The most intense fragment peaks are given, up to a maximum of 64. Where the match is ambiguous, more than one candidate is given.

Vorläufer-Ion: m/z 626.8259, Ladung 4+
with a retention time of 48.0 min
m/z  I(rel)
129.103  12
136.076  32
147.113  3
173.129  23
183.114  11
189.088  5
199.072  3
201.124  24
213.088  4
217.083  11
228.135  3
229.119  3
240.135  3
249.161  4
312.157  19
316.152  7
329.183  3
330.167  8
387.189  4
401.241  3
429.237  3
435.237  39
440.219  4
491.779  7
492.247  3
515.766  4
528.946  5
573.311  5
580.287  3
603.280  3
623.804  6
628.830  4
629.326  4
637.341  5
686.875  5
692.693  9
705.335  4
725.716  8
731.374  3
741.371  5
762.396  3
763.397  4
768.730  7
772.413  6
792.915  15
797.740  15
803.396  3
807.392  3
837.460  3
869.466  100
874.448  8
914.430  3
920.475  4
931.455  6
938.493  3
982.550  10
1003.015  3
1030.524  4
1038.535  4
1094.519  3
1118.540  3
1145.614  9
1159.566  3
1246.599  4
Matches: {"ISEVAEKYPDVQYLPGERPWK": "99%"}
Modified residues: none | Monoisotopic mass: 2503.2747 Da | Precursor error: -0.1 ppm | Backbone bonds with an ion: 15 of 20 | Observed mass: 2503.274 Da | Order not fixed by the main ion series: P9-D10, G16-W20
Fragment ions:
y_7: 869.466
y_7 2+: 435.237
Y immonium: 136.076
b_2: 201.124
a_2: 173.129
b_3-H2O: 312.157
y_20 3+: 797.740
y_13 2+: 792.915
y_1-H2O: 129.103
int. SE: 217.083
b_2-H2O: 183.114
y_8: 982.550
y_17 3+: 692.693
y_9: 1145.614
y_18 3+: 725.716
y_14 2+: 874.448
b_3: 330.167
int. SEV: 316.152
y_8 2+: 491.779
y_19 3+: 768.730
y_6: 772.413
y_13 3+: 528.946
y_9 2+: 573.311
y_11 2+: 686.875
y_10 2+: 637.341
int. SE-CO: 189.088
y_17 2+: 1038.535
y_10-NH3 2+ isotope: 629.326
y_10-NH3 2+: 628.830
int. PDVQ: 440.219
b_8: 920.475
int. PD: 213.088
int. SEVA: 387.189
int. PDVQY: 603.280
y_15 2+: 938.493
int. AEKY: 492.247
a_4: 401.241
int. EV: 229.119
y_1: 147.113
b_4: 429.237
int. SE-H2O: 199.072
int. VQ: 228.135
int. AEK: 329.183
y_16 2+: 1003.015

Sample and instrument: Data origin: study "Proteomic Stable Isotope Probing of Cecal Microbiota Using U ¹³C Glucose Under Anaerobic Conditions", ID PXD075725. Recorded for this sample: organism: mouse cecal microbiota; treatment: 100% U-13C glucose labelling; medium: deoxygenated M9 medium with 0.3 g/L sodium thioglycolate; setting: anaerobic incubation. Peptides were produced with trypsin as the protease. Instrument: Orbitrap Fusion Lumos (fragmentation by HCD).